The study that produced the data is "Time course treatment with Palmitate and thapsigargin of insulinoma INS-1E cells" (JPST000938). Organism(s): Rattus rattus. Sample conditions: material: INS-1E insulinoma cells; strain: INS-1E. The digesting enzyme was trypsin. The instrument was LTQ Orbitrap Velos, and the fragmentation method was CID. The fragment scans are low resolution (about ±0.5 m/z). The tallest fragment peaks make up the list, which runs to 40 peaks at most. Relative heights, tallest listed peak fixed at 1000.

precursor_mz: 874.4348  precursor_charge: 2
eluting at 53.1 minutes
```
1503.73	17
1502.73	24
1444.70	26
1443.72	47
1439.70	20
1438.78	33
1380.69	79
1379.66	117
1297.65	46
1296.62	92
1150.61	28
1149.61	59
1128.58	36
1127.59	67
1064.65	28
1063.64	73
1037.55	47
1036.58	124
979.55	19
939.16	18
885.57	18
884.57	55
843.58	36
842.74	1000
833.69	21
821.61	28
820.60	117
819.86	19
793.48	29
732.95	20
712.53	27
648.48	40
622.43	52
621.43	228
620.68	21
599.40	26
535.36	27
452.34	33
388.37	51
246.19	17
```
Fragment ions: y2 at 246.19; y5 at 621.43; y7 at 793.48; y9 at 979.55; y10 at 1036.58; y11 at 1149.61; y12 at 1296.62; b1 at 452.34; b2 at 599.40; b3 at 712.53; b5 at 884.57; b8 at 1127.59; b11 at 1502.73; y7-H2O 2+ at 388.37; y5 isotope at 622.43; b5 isotope at 885.57; y10 isotope at 1037.55; b8 isotope at 1128.58; y11 isotope at 1150.61; y12 isotope at 1297.65; b11 isotope at 1503.73
Proposed peptide: (+304.21)-M(+15.99)FLGDAGDVFEAR (confidence 99%)
Chemical formula: C70[13C]7H118N19[15N]O24S | Explained intensity: 38% | Backbone bonds with an ion: 8 of 12